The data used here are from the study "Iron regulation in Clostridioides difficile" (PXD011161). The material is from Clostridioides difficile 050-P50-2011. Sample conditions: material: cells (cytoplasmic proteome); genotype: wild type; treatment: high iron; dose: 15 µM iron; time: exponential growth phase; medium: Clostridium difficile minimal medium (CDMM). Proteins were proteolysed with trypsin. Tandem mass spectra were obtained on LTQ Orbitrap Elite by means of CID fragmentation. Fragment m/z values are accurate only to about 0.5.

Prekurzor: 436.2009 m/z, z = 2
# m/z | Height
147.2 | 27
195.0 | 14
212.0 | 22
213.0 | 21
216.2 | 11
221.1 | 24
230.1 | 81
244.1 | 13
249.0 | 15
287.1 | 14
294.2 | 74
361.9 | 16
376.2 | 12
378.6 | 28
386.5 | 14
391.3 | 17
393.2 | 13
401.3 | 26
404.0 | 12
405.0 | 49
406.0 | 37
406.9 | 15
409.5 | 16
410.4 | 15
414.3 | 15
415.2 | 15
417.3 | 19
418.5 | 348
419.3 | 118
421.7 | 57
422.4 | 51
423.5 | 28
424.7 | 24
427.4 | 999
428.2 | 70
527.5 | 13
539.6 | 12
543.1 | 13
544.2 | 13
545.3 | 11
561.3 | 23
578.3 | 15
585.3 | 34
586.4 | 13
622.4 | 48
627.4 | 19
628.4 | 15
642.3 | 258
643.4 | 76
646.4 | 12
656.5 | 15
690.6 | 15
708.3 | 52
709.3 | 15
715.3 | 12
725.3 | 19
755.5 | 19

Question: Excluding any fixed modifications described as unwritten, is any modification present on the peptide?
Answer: No, none to report.

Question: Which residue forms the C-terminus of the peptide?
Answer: Lysine, i.e. K.

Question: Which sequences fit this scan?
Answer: DNGYQFK 99%

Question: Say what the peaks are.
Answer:
147.2,y1
294.2,y2
422.4,y3
585.3,y4
642.3,y5
230.1,b2
212.0,b2-H2O
561.3,b5-NH3
708.3,b6-NH3
427.4,precursor-H2O 2+
586.4,y4 isotope
643.4,y5 isotope
709.3,b6-NH3 isotope